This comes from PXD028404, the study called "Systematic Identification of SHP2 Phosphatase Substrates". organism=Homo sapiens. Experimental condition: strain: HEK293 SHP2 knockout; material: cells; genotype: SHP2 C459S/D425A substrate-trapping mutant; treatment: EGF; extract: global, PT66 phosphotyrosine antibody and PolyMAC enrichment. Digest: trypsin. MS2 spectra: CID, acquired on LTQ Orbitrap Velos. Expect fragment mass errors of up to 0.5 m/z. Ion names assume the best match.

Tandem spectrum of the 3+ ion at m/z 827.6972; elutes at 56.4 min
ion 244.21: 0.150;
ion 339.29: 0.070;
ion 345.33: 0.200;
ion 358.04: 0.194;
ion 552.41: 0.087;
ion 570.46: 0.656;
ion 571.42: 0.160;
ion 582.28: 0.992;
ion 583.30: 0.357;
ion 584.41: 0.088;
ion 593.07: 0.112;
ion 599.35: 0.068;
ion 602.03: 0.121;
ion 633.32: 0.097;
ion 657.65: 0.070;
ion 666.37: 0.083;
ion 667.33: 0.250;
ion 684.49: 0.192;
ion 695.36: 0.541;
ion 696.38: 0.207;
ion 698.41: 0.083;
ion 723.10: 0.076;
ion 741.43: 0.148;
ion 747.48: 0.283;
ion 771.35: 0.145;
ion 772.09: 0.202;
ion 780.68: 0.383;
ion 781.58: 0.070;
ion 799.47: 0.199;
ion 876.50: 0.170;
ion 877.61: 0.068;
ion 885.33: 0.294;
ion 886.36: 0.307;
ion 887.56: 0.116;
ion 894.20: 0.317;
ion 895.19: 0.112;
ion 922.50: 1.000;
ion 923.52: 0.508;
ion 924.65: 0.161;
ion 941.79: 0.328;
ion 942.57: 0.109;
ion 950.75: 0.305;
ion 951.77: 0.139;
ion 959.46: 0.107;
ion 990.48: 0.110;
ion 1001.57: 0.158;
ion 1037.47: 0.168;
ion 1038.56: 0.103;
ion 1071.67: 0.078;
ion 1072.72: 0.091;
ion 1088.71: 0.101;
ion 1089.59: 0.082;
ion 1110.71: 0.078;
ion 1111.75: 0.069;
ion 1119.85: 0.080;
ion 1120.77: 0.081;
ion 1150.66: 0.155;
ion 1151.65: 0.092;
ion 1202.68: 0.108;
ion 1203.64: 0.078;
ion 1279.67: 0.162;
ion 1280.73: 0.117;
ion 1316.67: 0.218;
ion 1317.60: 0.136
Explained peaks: y2 +PK at 244.21, y3 +T at 345.33, y5 +PQ at 570.46, y6 +N at 684.49, y7 +D at 799.47, y8 +S at 886.36, y9 +D at 1001.57, y10 +S at 1088.71, y12 +GG at 1202.68, y12(2+) at 602.03, y14(2+) +LE at 723.10, y15(2+) +D at 780.68, y17(2+) +QV at 894.20, y18(2+) +I at 950.75, b3 +[-17.0265]-QLN at 339.29, b4 +Y[+79.9663] at 582.28, b5 +I at 695.36, b7 +QV at 922.50, b8 +D at 1037.47, b9 +L at 1150.66, b10 +E at 1279.67, y5-18 at 552.41, y10-17 at 1071.67, b20-18(2+) at 1110.71, y13(2+) or y6-18 at 666.37, a5 or y6-17 at 667.33, y5 iso1 at 571.42, b4 iso1 at 583.30, b5 iso1 at 696.38, y8 iso1 at 887.56, b7 iso1 at 923.52, b8 iso1 at 1038.56, y10 iso1 at 1089.59, b9 iso1 at 1151.65, y12 iso1 at 1203.64, b10 iso1 at 1280.73
Peptide call: [-17.0265]-QLNY[+79.9663]IQVDLEGGSDSDNPQTPK [very high]
Modifications: cyclisation to pyroglutamate on the N-terminus and phosphorylation on Y4
Monoisotopic mass: 2480.0744 Da
Mass error: -1.9 ppm
Share of listed intensity explained: 70%
Cleavages seen: 15 of 21
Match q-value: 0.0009
Precursor neutral mass: 2480.070 Da
Residues whose order the peaks leave open: Q1-N3, Q6-V7, P18-Q19, P21-K22